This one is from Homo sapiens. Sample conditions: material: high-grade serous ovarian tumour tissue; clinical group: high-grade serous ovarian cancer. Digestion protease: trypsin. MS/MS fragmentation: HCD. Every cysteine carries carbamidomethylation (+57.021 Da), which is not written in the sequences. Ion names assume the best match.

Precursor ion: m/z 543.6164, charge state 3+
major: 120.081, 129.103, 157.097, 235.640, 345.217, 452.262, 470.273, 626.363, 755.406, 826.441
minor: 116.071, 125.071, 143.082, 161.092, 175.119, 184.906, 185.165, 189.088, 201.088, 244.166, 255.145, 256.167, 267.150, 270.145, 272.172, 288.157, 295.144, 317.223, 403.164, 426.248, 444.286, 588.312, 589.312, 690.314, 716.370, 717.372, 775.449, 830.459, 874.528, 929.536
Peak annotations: 175.119: y1 | 272.172: y2 | 470.273: y4 | 235.640: y4++ | 626.363: y6 | 755.406: y7 | 826.441: y8 | 189.088: b2 | 288.157: b3 | 690.314: b6 | 255.145: y2-NH3 | 452.262: y4-H2O | 270.145: b3-H2O | 161.092: a2 | 129.103: internal GV-CO | 157.097: internal GV | 201.088: internal AE | 403.164: internal LEC
Best candidate: STVLECIAEGVPTPR
Reliability: 99%
Mods: only the fixed ones | Monoisotopic mass: 1627.8240 Da | Precursor error: +2.1 ppm | Cleavages seen: 9 of 14 | Source protein: Hemicentin-1 (HMCN1, Q96RW7) | Protein's organism: Homo sapiens